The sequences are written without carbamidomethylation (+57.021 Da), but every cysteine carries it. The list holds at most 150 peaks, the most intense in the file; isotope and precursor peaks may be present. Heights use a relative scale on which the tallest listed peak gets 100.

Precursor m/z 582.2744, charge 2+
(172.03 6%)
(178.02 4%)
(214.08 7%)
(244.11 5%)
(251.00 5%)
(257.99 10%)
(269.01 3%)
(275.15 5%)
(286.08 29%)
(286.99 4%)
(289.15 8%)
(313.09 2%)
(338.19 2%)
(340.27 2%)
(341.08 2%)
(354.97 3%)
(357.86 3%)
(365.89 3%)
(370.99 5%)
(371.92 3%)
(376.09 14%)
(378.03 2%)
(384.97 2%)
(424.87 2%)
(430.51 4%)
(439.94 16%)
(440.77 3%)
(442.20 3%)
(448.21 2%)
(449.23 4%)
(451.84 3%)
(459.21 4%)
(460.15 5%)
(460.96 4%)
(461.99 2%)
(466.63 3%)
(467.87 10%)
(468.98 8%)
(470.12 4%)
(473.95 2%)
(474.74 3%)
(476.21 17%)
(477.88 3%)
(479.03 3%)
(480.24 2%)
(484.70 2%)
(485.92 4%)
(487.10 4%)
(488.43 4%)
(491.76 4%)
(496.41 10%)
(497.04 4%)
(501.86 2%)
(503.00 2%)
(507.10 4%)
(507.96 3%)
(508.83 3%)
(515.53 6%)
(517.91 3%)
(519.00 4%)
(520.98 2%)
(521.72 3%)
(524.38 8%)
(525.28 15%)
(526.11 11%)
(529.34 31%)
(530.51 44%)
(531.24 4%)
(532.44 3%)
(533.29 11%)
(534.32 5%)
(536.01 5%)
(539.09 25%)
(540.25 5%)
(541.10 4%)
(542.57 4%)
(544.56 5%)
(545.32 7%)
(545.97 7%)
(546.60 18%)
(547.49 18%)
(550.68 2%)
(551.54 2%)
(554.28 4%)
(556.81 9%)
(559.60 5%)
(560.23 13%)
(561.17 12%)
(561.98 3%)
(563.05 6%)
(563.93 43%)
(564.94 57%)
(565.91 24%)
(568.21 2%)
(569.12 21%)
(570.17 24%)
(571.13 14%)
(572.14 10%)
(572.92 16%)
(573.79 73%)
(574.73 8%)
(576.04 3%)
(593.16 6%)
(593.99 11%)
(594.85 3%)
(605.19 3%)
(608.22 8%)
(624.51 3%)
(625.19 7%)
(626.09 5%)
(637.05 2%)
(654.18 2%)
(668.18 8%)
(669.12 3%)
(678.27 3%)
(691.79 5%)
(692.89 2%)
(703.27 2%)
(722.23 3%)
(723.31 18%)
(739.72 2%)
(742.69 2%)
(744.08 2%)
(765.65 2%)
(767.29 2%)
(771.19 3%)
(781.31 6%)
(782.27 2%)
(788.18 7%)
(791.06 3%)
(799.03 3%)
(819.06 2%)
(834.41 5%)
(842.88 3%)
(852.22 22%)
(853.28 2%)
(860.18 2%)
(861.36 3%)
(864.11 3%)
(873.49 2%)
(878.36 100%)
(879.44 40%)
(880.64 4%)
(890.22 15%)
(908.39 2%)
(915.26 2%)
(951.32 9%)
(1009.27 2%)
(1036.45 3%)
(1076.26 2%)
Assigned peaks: y3 (289.15), y4 (376.09), y5 (539.09), y6 (668.18), y7 (781.31), y8 (878.36), y8^2+ (439.94), y10^2+ (525.28), b2 (172.03), b3 (286.08), b6 (625.19), b3-NH3 (269.01), b6-NH3 (608.22), a3 (257.99), y5 isotope (540.25), y6 isotope (669.12), y7 isotope (782.27), y8 isotope (879.44)
Top hit: NGNPIEYSGGR (very strong)
Elemental formula: C48H74N16O18
Calculated monoisotopic mass: 1162.5367 Da
Precursor mass error: -2.1 ppm
Neutral mass: 1162.534 Da
Order taken from the database: G9-R11

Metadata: The sample analysed here came from Pieris rapae rapae. The sample: health: wild-caught adult male. Enzyme used for proteolysis: trypsin. Mass spectrometer: Orbitrap Fusion Lumos. Fragmentation method: CID. The fragment scans are low resolution (about ±0.5 m/z).